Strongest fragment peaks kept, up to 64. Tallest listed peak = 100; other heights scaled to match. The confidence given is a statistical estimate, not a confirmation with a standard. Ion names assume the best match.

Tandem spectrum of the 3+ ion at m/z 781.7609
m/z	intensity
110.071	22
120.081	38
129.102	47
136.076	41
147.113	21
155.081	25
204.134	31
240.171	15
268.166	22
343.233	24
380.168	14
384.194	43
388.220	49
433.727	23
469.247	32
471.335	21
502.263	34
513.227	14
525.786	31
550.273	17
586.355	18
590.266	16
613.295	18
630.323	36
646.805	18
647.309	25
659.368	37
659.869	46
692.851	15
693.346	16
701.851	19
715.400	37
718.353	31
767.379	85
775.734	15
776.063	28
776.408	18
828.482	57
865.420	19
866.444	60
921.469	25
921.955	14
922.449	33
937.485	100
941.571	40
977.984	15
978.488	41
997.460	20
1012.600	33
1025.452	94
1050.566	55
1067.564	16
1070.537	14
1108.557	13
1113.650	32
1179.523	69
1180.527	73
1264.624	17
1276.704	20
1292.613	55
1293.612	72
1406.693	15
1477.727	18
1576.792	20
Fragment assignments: y(7) (828.482); b(2)²⁺ (129.102); y(17)-H2O²⁺ (978.488); Y immonium (136.076); y(8) (941.571); F immonium (120.081); y(6) (715.400); y(9) (1012.600); y(10) (1113.650); y(16)-NH3²⁺ (921.469); y(3) (343.233); y(4) (471.335); y(1) (147.113); y(11) (1276.704); b(12)²⁺ (701.851); y(5) (586.355); b(12)-NH3²⁺ (693.346); b(9) (1067.564); b(2)-NH3 (240.171); b(12)-H2O²⁺ (692.851)
Best hit: KKLDGFNYTYTALLEDKPVK
Chance of being right: 0.99
Other possibilities: nothing close
Modified residues: none | Intensity explained: 28% | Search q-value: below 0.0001 | Precursor neutral mass: 2342.261 Da | Stretches of unproven order: L3-T9, P18-V19
Likely also present: RVFEEGFGCPGLIAVHQNPSGK (3+, m/z 781.40): y(2) (204.134); y(4) (388.220); y(5) (502.263); y(6) (630.323); b(6) (718.353); y(7) (767.379); b(7) (865.420); y(8) (866.444); y(9) (937.485); b(9) (1025.452); y(10) (1050.566); b(11) (1179.523); b(12) (1292.613)

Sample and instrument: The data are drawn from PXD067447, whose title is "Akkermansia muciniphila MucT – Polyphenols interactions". Sample organism: Akkermansia muciniphila ATCC BAA-835. The sample: strain: MucT (ATCC BAA-835); material: cells; medium: basal medium; treatment: vehicle control; time: 21 h. Enzymatic digestion was performed using trypsin. Mass spectrometer Orbitrap Exploris 480, fragmentation HCD.